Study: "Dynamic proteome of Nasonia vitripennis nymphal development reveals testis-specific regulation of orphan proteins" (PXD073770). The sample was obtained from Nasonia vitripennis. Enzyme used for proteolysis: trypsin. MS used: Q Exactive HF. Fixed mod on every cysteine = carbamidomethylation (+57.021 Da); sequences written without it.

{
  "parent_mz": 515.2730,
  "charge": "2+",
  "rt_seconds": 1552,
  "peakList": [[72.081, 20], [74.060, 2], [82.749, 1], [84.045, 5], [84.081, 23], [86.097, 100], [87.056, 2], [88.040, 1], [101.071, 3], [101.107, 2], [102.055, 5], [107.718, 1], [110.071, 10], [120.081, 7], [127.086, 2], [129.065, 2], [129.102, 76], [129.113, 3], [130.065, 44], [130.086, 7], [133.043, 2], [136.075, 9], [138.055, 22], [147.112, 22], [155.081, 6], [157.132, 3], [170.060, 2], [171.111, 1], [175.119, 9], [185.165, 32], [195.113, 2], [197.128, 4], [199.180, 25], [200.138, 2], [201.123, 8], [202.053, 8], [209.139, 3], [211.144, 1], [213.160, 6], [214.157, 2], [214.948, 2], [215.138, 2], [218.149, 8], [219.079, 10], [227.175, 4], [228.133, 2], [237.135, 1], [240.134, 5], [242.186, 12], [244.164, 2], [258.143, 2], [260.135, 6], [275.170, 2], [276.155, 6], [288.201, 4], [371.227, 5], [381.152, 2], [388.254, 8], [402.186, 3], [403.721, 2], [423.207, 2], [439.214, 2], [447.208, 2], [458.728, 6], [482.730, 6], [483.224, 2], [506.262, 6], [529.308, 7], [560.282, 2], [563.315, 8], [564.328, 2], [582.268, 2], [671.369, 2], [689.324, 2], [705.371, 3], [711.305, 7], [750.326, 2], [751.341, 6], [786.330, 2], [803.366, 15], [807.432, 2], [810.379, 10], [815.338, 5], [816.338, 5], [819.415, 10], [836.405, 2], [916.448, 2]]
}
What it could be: {"LLNEHFEK": "very high, 99%"}
Mods: none; Elemental formula: C47H72N12O14; Precursor mass error: +2.3 ppm; Matched intensity: 48%; Backbone bonds with an ion: 6 of 7; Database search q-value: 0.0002; Protein: TOG domain-containing protein (100114314, A0A7M7G908); Location: 796-803
Assignments:
84.045 imm(E-H2O)
84.081 imm(K-NH3)
86.097 imm(L/I)
87.056 imm(N)
101.107 imm(K)
102.055 imm(E)
110.071 imm(H)
120.081 imm(F)
129.102 y1-H2O
130.086 y1-NH3
147.112 y1
199.180 a2
227.175 b2
258.143 y2-H2O
276.155 y2
381.152 int. NEH
402.186 y6^2
458.728 y7^2
506.262 precursor-H2O^2
560.282 y4
689.324 y5
803.366 y6
916.448 y7